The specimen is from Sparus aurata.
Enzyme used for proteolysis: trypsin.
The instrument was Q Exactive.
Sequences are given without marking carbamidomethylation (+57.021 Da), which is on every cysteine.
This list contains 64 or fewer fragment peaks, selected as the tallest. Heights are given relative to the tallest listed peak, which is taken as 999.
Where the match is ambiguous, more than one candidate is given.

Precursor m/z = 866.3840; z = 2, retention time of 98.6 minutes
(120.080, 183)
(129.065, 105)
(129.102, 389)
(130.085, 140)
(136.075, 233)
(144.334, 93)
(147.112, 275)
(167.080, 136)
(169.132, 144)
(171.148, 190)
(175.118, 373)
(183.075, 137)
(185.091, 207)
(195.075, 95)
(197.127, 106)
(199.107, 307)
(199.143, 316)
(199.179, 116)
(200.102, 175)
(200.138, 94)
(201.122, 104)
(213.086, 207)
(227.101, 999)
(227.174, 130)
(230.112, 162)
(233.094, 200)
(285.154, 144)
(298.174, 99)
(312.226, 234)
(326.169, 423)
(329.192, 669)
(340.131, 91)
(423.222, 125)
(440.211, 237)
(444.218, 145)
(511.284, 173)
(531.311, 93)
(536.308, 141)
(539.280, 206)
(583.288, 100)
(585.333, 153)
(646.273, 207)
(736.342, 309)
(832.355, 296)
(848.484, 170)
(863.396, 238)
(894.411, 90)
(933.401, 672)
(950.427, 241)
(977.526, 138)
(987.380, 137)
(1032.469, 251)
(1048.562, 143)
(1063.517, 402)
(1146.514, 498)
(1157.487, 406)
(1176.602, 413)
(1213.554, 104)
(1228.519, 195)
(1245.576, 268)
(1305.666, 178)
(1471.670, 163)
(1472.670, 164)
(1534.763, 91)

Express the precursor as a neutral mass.
1730.753 Da, found by subtracting 1.00728 from the m/z and multiplying the difference by 2.

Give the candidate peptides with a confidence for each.
1) EMPEVNVTWSDDGPR [almost certain, 99%]

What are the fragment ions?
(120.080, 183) [none]
(129.065, 105) [none]
(129.102, 389) [none]
(130.085, 140) [none]
(136.075, 233) [none]
(144.334, 93) [none]
(147.112, 275) [none]
(167.080, 136) [none]
(169.132, 144) [none]
(171.148, 190) [none]
(175.118, 373) [y1]
(183.075, 137) [none]
(185.091, 207) [none]
(195.075, 95) [none]
(197.127, 106) [none]
(199.107, 307) [none]
(199.143, 316) [none]
(199.179, 116) [none]
(200.102, 175) [none]
(200.138, 94) [none]
(201.122, 104) [none]
(213.086, 207) [none]
(227.101, 999) [none]
(227.174, 130) [none]
(230.112, 162) [none]
(233.094, 200) [a2]
(285.154, 144) [none]
(298.174, 99) [none]
(312.226, 234) [none]
(326.169, 423) [int. PEV]
(329.192, 669) [y3]
(340.131, 91) [b3-H2O]
(423.222, 125) [none]
(440.211, 237) [int. PEVN]
(444.218, 145) [y4]
(511.284, 173) [none]
(531.311, 93) [none]
(536.308, 141) [none]
(539.280, 206) [int. PEVNV]
(583.288, 100) [none]
(585.333, 153) [none]
(646.273, 207) [y6]
(736.342, 309) [y13^2]
(832.355, 296) [y7]
(848.484, 170) [none]
(863.396, 238) [none]
(894.411, 90) [none]
(933.401, 672) [y8]
(950.427, 241) [none]
(977.526, 138) [none]
(987.380, 137) [none]
(1032.469, 251) [y9]
(1048.562, 143) [none]
(1063.517, 402) [none]
(1146.514, 498) [y10]
(1157.487, 406) [none]
(1176.602, 413) [none]
(1213.554, 104) [none]
(1228.519, 195) [none]
(1245.576, 268) [y11]
(1305.666, 178) [none]
(1471.670, 163) [y13]
(1472.670, 164) [y13 iso1]
(1534.763, 91) [none]

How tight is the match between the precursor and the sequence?
Calculated m/z 866.3858 implies an error of -2.1 ppm.

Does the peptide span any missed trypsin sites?
None were missed.

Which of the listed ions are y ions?
y1, y3, y4, y6, y7, y8, y9, y10, y11 and y13.

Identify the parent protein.
Dihydrolipoamide acetyltransferase component of pyruvate dehydrogenase complex (PDHX, A0A671Y4Y8), residues 339 to 353.